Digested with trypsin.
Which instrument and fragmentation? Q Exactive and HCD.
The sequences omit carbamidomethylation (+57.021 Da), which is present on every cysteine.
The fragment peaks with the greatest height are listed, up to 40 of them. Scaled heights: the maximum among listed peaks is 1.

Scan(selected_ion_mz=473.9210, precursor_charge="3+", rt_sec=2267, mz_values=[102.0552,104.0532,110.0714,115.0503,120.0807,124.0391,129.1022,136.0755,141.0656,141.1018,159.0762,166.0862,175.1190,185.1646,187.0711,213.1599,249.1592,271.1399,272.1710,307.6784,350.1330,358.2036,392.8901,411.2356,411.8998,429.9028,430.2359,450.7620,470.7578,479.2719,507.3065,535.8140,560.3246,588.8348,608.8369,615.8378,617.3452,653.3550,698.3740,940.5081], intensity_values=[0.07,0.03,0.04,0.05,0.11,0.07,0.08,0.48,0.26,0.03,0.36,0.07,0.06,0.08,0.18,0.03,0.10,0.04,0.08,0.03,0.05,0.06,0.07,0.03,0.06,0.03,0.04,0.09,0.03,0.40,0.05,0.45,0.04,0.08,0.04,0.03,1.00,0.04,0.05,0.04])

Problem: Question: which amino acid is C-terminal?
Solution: It is arginine (R).

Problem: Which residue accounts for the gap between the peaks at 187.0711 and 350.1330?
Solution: The separation is 163.0619, consistent with tyrosine (Y) at residue mass 163.0633.

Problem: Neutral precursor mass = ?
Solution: Take the m/z, subtract 1.00728, multiply what remains by 3, and you get 1418.741 Da.

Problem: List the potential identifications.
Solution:
- GEYIK(+114.04)TWRPR, near certain

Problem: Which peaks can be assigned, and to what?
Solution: 617.35 -> y8(2+), 136.08 -> immonium Y, 535.81 -> y7(2+), 479.27 -> y6(2+), 159.08 -> a2, 187.07 -> b2, 272.17 -> y2, 102.06 -> immonium E, 175.12 -> y1, 358.20 -> y5(2+), 411.90 -> y8(3+), 698.37 -> y5-NH3, 350.13 -> b3, 608.84 -> y8-NH3(2+), 940.51 -> y6-NH3, 470.76 -> y6-NH3(2+), 307.68 -> y4(2+)